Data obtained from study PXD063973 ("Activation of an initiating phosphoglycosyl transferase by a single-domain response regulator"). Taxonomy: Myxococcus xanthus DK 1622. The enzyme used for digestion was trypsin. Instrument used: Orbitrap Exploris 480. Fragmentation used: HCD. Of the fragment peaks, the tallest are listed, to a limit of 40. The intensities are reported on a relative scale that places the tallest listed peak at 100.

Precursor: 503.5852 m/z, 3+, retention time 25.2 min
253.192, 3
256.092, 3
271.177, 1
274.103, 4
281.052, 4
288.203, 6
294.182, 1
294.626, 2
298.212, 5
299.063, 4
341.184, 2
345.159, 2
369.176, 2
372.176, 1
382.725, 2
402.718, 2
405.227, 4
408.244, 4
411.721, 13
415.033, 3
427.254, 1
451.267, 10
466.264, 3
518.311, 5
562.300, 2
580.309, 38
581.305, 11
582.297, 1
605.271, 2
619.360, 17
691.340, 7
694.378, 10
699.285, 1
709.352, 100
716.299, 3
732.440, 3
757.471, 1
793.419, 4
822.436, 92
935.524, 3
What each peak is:
294.182 → y2
345.159 → b3
466.264 → y4
694.378 → y6
699.285 → b6-NH3
716.299 → b6
Suggested sequence: ALC[Carbamidomethyl]ENQVIDATFK - fairly high
Mods: carbamidomethylation on C3
Molecular formula: C65H105N17O22S
Bonds covered: 5 of 12
Protein: Protein ImpD (MXAN_4809, Q1D303)
Measured neutral mass: 1507.734 Da